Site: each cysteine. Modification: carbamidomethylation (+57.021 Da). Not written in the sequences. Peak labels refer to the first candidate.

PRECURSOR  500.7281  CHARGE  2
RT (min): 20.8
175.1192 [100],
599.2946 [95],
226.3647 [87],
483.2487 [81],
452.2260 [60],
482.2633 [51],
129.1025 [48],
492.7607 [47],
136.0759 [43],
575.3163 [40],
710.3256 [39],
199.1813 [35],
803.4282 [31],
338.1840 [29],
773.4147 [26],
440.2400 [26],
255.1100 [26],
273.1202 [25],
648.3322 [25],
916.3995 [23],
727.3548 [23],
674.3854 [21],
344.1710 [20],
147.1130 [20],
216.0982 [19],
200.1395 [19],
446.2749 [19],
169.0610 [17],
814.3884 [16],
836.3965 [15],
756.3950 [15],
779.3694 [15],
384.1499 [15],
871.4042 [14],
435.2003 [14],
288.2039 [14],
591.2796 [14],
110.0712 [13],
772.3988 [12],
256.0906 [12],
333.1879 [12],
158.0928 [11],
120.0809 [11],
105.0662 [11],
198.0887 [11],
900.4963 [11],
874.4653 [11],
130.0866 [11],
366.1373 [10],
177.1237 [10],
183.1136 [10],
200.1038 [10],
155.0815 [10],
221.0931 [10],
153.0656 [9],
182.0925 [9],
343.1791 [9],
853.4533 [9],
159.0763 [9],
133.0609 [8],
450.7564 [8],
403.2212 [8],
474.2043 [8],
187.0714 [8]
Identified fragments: 175.12 is y1 | 599.29 is y4 | 452.23 is y3 | 136.08 is imm. Y | 710.33 is y5-NH3 | 338.18 is y2 | 255.11 is internal-GSQ-H2O | 273.12 is internal-GSQ | 727.35 is y5 | 169.06 is b2-H2O | 814.39 is y6 | 384.15 is b4-H2O | 871.40 is y7 | 435.20 is y3-NH3 | 256.09 is b3-H2O | 158.09 is y1-NH3 | 120.08 is imm. F | 159.08 is a2 | 187.07 is b2
First choice: EGSQFNYR (99%)
Modified residues: none | Formula: C43H61N13O15 | Calculated monoisotopic mass: 999.4410 Da | Share of listed intensity explained: 38% | Bond coverage: 7 of 7 | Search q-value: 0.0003 | From protein: Signal-induced proliferation-associated 1-like protein 2 (SIPA1L2, Q9P2F8) | Position in protein: 525-532 | Protein's organism: Homo sapiens | Residues whose order the peaks leave open: none

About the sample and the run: Sample species: Homo sapiens. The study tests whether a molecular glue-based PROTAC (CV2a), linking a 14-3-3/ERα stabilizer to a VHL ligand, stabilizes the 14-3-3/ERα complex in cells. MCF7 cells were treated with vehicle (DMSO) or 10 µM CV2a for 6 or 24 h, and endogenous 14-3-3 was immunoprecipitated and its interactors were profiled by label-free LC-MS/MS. Experimental condition: strain: MCF7; material: cells; extract: pan-14-3-3 immunoprecipitation. Protease used: trypsin. Spectra were acquired by HCD fragmentation; the instrument was Orbitrap Exploris 480.